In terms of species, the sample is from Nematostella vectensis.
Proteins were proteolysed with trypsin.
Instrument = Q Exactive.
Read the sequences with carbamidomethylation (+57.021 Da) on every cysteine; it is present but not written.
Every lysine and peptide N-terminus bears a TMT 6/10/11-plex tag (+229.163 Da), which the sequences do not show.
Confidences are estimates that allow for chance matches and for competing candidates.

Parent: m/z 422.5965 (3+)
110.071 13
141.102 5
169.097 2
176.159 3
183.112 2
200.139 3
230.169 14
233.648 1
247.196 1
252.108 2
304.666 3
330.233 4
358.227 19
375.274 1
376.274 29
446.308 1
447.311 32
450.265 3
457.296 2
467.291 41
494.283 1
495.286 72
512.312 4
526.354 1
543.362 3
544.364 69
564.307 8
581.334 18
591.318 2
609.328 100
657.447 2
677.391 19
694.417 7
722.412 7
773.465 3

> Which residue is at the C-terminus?
K, lysine.

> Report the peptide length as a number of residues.
A total of 7 residues.

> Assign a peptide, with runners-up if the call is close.
1. QHNLPAK | 99%

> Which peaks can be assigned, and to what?
b3 at 609.328, b2 at 495.286, y3 at 544.364, a2 at 467.291, y2 at 447.311, y1 at 376.274, b1 at 358.227, a3 at 581.334, cleaved tag at 230.169, immonium H at 110.071, b4 at 722.412, a4 at 694.417, PA-28 internal at 141.102, a1 at 330.233, y4 at 657.447, b3-18 at 591.318, PA internal at 169.097, HN internal at 252.108, y3-18 at 526.354

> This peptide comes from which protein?
Vacuolar protein sorting-associated protein 29 (NEMVEDRAFT_v1g182326, A7RV73), residues 15 to 21.